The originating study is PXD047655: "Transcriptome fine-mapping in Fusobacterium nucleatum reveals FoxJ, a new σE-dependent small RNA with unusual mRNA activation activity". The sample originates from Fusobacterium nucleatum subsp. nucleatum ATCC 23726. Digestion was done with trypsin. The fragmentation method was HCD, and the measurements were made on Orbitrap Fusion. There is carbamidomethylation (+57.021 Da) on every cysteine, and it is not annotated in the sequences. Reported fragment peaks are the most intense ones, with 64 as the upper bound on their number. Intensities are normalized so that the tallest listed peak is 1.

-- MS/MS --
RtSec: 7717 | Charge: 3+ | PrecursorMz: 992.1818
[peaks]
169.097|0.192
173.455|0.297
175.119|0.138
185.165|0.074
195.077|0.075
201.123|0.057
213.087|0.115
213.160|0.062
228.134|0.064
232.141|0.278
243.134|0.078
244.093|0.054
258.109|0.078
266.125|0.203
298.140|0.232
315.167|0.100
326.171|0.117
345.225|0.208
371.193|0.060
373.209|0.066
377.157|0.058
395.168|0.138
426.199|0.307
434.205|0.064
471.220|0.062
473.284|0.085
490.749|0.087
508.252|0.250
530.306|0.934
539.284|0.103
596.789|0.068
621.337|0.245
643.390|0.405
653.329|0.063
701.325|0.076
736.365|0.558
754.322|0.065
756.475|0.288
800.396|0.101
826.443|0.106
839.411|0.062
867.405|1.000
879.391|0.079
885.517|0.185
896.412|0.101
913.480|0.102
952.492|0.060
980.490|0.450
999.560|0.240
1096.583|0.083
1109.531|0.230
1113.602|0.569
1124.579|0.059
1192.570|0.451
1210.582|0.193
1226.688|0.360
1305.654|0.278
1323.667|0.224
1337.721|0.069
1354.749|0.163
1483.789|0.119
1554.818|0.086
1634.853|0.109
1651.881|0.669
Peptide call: HQEIIDMIETLPAEQLNNELIGQLGR 99%
Formula: C128H212N36O43S | Calculated mass: 2973.5230 Da | Mass error: +0.2 ppm | Share of listed intensity explained: 88% | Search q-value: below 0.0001 | Protein: Tetratricopeptide repeat protein (HMPREF0397_0477, D5RB92) | Residues: 18-43 | Neutral mass: 2973.524 Da | Stretches of unproven order: H1-Q2
Marked peaks:
867.405 b7
530.306 y5
1651.881 y15
1113.602 y10
736.365 b6
1192.570 b10-H2O
980.490 b8
643.390 y6
1226.688 y11
426.199 int(PAEQ)
756.475 y7
1305.654 b11-H2O
232.141 y2
508.252 b4
621.337 b5
999.560 y9
298.140 int(PAE)
1109.531 b9
1323.667 b11
345.225 y3
266.125 b2
1210.582 b10
169.097 int(PA)
885.517 y8
1354.749 y12
175.119 y1
395.168 b3
1483.789 y13
1634.853 y15-NH3
826.443 y15++
539.284 int(PAEQL)
490.749 b8++
1554.818 y14
473.284 y4
1096.583 y10-NH3
243.134 int(EI)
258.109 int(QE)
1337.721 y12-NH3
596.789 b10-H2O++
434.205 b7++
228.134 int(LN)
653.329 b11-H2O++
471.220 int(LNNE)
839.411 a7
952.492 a8
371.193 int(QEI)
377.157 b3-H2O
244.093 int(NE)